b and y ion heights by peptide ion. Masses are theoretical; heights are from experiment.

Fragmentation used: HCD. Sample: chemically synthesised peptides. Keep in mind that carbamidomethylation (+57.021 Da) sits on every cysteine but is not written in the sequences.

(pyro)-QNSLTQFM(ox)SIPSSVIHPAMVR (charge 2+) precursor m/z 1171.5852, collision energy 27
#1 175.119 : 7 y1
#2 274.187 : 2 y2
#3 405.228 : 2 y3
#4 426.198 : 9 b4
#5 476.265 : 2 y4
#6 527.246 : 12 b5
#7 573.318 : 41 y5
#8 655.305 : 11 b6
#9 710.377 : 18 y6
#10 770.902 : 2 y14^2
#11 802.373 : 22 b7
#12 823.461 : 7 y7
#13 844.437 : 4 y15^2
#14 908.466 : 4 y16^2
#15 922.529 : 3 y8
#16 949.408 : 10 b8
#17 958.990 : 6 y17^2
#18 1009.561 : 2 y9
#19 1036.440 : 3 b9
#20 1059.048 : 2 y19^2
#21 1096.593 : 2 y10
#22 1149.525 : 3 b10
#23 1193.646 : 100 y11
#24 1306.730 : 6 y12
#25 1393.762 : 10 y13
#26 1540.797 : 5 y14
#27 1687.866 : 4 y15
#28 1815.924 : 1 y16

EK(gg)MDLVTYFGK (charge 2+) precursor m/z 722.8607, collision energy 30
#1 147.113 : 11 y1
#2 204.134 : 48 y2
#3 351.203 : 63 y3
#4 372.188 : 24 b2
#5 503.228 : 10 b3
#6 514.266 : 39 y4
#7 615.314 : 87 y5
#8 658.339 : 12 y10^2
#9 714.382 : 75 y6
#10 731.339 : 3 b5
#11 827.466 : 25 y7
#12 830.408 : 4 b6
#13 931.455 : 4 b7
#14 942.493 : 60 y8
#15 1073.534 : 100 y9
#16 1094.519 : 3 b8

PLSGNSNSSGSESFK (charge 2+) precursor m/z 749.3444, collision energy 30
#1 147.113 : 11 y1
#2 211.144 : 38 b2
#3 294.181 : 10 y2
#4 298.176 : 17 b3
#5 355.198 : 5 b4
#6 381.213 : 17 y3
#7 469.241 : 5 b5
#8 510.256 : 6 y4
#9 556.273 : 3 b6
#10 597.288 : 4 y5
#11 644.276 : 6 y13^2
#12 654.309 : 14 y6
#13 670.315 : 3 b7
#14 700.818 : 7 y14^2
#15 741.341 : 23 y7
#16 828.373 : 21 y8
#17 942.416 : 18 y9
#18 1029.448 : 27 y10
#19 1117.476 : 5 b12
#20 1143.491 : 12 y11
#21 1200.513 : 23 y12
#22 1287.545 : 100 y13
#23 1400.629 : 15 y14

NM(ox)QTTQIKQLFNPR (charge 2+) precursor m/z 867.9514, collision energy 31
#1 175.119 : 34 y1
#2 262.086 : 49 b2
#3 272.172 : 61 y2
#4 386.215 : 48 y3
#5 390.144 : 21 b3
#6 491.192 : 23 b4
#7 533.283 : 39 y4
#8 622.859 : 13 y10^2
#9 646.367 : 51 y5
#10 673.383 : 20 y11^2
#11 675.348 : 12 b11^2
#12 720.298 : 7 b6
#13 737.412 : 41 y12^2
#14 774.426 : 81 y6
#15 810.930 : 17 y13^2
#16 833.382 : 12 b7
#17 902.521 : 100 y7
#18 1015.605 : 59 y8
#19 1143.663 : 46 y9
#20 1202.620 : 7 b10
#21 1244.711 : 59 y10
#22 1345.759 : 50 y11
#23 1349.688 : 8 b11
#24 1463.731 : 6 b12
#25 1473.817 : 30 y12

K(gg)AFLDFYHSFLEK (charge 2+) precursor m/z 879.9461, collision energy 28
#1 147.113 : 19 y1
#2 276.155 : 25 y2
#3 314.182 : 56 b2
#4 389.239 : 22 y3
#5 461.251 : 61 b3
#6 536.308 : 19 y4
#7 574.335 : 29 b4
#8 623.340 : 29 y5
#9 685.830 : 15 b10^2
#10 723.359 : 31 y11^2
#11 760.399 : 35 y6
#12 806.893 : 45 b12^2
#13 836.430 : 20 b6
#14 923.462 : 24 y7
#15 1070.531 : 39 y8
#16 1136.552 : 22 b8
#17 1185.557 : 76 y9
#18 1298.642 : 64 y10
#19 1445.710 : 100 y11
#20 1516.747 : 27 y12

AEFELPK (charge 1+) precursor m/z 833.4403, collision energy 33
#1 147.113 : 11 y1
#2 201.087 : 30 b2
#3 244.166 : 100 y2
#4 348.155 : 40 b3
#5 357.250 : 18 y3
#6 477.198 : 55 b4
#7 486.292 : 5 y4
#8 590.282 : 7 b5
#9 633.361 : 7 y5

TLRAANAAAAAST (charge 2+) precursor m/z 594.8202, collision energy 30
#1 120.066 : 15 y1
#2 207.098 : 27 y2
#3 278.135 : 4 y3
#4 349.701 : 7 b7^2
#5 385.219 : 40 b8^2
#6 420.738 : 100 b9^2
#7 456.257 : 49 b10^2
#8 491.775 : 10 b11^2
#9 535.291 : 5 b12^2
#10 627.357 : 4 b6
#11 698.394 : 12 b7
#12 769.432 : 30 b8
#13 840.469 : 41 b9
#14 911.506 : 42 b10
#15 982.543 : 38 b11

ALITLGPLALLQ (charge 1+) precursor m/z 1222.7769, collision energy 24
#1 147.076 : 1 y1
#2 185.128 : 1 b2
#3 260.160 : 2 y2
#4 298.213 : 3 b3
#5 373.245 : 3 y3
#6 399.260 : 10 b4
#7 444.282 : 4 y4
#8 512.344 : 12 b5
#9 569.366 : 16 b6
#10 654.419 : 62 y6
#11 666.419 : 22 b7
#12 711.440 : 84 y7
#13 779.503 : 37 b8
#14 824.524 : 20 y8
#15 850.540 : 91 b9
#16 925.572 : 20 y9
#17 963.624 : 100 b10
#18 1038.656 : 6 y10
#19 1076.708 : 47 b11

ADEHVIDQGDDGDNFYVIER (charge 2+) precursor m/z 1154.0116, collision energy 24
#1 175.119 : 17 y1
#2 417.246 : 17 y3
#3 453.173 : 50 b4
#4 552.241 : 100 b5
#5 665.325 : 50 b6
#6 780.352 : 50 b7
#7 908.411 : 17 b8
#8 940.489 : 17 y7
#9 996.458 : 33 y17^2
#10 1060.980 : 67 y18^2
#11 1112.537 : 33 y9
#12 1195.486 : 17 b11
#13 1399.612 : 33 y12
#14 1527.671 : 33 y13
#15 1642.698 : 50 y14
#16 1755.782 : 50 y15

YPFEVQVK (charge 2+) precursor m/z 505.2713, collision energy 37
#1 147.113 : 26 y1
#2 246.181 : 26 y2
#3 261.123 : 14 b2
#4 374.240 : 21 y3
#5 408.192 : 2 b3
#6 423.740 : 63 y7^2
#7 473.308 : 40 y4
#8 537.234 : 5 b4
#9 602.351 : 59 y5
#10 636.303 : 3 b5
#11 749.419 : 100 y6
#12 764.361 : 1 b6
#13 846.472 : 21 y7

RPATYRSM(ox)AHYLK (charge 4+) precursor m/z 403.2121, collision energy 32
#1 147.113 : 64 y1
#2 212.134 : 3 y3^2
#3 254.161 : 22 b2
#4 260.197 : 35 y2
#5 278.152 : 3 b7^3
#6 280.663 : 20 y4^2
#7 316.182 : 4 y5^2
#8 325.198 : 27 b3
#9 327.164 : 1 b8^3
#10 373.209 : 19 b6^2
#11 396.529 : 20 b10^3
#12 416.725 : 23 b7^2
#13 423.260 : 41 y3
#14 426.246 : 15 b4
#15 433.215 : 1 y7^2
#16 450.884 : 7 b11^3
#17 485.247 : 12 y12^3
#18 488.579 : 3 b12^3
#19 490.243 : 19 b8^2
#20 511.266 : 3 y8^2
#21 525.761 : 22 b9^2
#22 560.319 : 11 y4
#23 589.309 : 5 b5
#24 594.291 : 100 b10^2
#25 643.322 : 3 y10^2
#26 675.822 : 14 b11^2
#27 678.840 : 4 y11^2
#28 865.424 : 1 y7

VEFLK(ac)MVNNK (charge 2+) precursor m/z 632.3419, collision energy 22
#1 147.113 : 3 y1
#2 229.118 : 52 b2
#3 261.156 : 13 y2
#4 375.199 : 33 y3
#5 376.187 : 29 b3
#6 388.210 : 2 y6^2
#7 444.752 : 3 y7^2
#8 474.267 : 16 y4
#9 489.271 : 12 b4
#10 518.286 : 100 y8^2
#11 582.808 : 9 y9^2
#12 605.308 : 43 y5
#13 659.376 : 23 b5
#14 775.413 : 52 y6
#15 790.417 : 16 b6
#16 888.497 : 29 y7
#17 889.485 : 23 b7
#18 1003.528 : 6 b8
#19 1035.566 : 66 y8
#20 1117.571 : 4 b9
#21 1164.608 : 5 y9

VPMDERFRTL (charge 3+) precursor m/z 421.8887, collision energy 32
#1 132.102 : 8 y1
#2 197.128 : 3 b2
#3 233.150 : 2 y2
#4 346.714 : 6 y5^2
#5 411.235 : 77 y6^2
#6 468.749 : 14 y7^2
#7 534.269 : 64 y8^2
#8 536.319 : 6 y4
#9 582.795 : 100 y9^2
#10 821.463 : 1 y6